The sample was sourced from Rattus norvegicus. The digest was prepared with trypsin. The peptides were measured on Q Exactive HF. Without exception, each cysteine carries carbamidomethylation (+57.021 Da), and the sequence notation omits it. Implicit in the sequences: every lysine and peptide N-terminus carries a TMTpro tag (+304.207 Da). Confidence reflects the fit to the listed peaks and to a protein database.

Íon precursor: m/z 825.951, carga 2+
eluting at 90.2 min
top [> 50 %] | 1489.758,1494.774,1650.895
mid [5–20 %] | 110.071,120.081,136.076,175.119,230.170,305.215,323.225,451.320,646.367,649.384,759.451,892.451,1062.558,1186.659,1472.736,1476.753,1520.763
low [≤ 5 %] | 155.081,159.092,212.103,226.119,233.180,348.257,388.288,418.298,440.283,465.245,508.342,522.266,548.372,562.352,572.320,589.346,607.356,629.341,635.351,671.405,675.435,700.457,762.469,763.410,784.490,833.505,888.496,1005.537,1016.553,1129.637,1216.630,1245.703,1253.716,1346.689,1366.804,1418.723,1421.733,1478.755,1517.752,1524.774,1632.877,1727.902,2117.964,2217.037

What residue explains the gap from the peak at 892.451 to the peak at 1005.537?
Measured gap 113.086 versus residue mass 113.084: a match to leucine or isoleucine (L/I).

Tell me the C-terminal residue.
Arginine [R].

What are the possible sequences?
CGLQELGPGLFR
How sure: firm
Could also be: none in contention

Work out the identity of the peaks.
120.081 = F immonium, 175.119 = y1, 305.215 = intact tag, 465.245 = b1, 522.266 = b2, 572.320 = y5-NH3, 589.346 = y5, 607.356 = a3, 629.341 = y6-NH3, 635.351 = b3, 646.367 = y6, 759.451 = y7, 763.410 = b4, 888.496 = y8, 892.451 = b5, 1005.537 = b6, 1016.553 = y9, 1062.558 = b7, 1129.637 = y10, 1186.659 = y11, 1216.630 = b9, 1650.895 = precursor

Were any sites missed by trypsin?
Zero.

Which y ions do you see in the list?
y1, y5, y6, y7, y8, y9, y10 and y11.

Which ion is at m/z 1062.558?
m/z 1062.558 is due to b7, that is, the first 7 residues (CGLQELG), charge 1+.

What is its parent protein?
Reticulon-4 receptor (Rtn4r, Q99M75), residues 140 to 151.